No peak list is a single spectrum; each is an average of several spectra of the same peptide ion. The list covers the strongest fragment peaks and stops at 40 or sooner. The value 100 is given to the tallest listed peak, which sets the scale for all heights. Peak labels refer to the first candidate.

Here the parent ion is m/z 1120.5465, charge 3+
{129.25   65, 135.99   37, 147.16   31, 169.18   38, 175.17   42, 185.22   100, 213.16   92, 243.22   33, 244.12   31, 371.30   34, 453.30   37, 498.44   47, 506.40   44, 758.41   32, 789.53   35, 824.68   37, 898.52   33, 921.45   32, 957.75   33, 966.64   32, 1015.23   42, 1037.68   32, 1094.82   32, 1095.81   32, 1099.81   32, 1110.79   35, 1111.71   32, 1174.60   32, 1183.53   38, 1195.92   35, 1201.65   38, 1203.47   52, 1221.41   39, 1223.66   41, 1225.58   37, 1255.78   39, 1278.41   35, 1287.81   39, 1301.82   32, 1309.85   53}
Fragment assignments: y1+ = 147.16, y6+ = 758.41, y10+ = 1174.60, y11+ = 1287.81, y21++ = 1195.92, y23++ = 1309.85, b2+ = 213.16, b5+ = 498.44, b24++ = 1301.82, y1-H2O+ = 129.25, a2+ = 185.22
Putative peptide: VIIGDIMIDHSGPMLETHLLMDIGM[+15.9949]MTMTK 0.40; or VIIGDIMIDHSGPMLETHLLMDIGMM[+15.9949]TMTK 0.30; or VIIGDIMIDHSGPMLETHLLMDIGMMTM[+15.9949]TK 0.15
The fragments leave the site open.

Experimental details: The sample analysed here came from Zea mays. Peptides were fragmented with HCD. Fragment masses are of low resolution, good to about 0.5 m/z.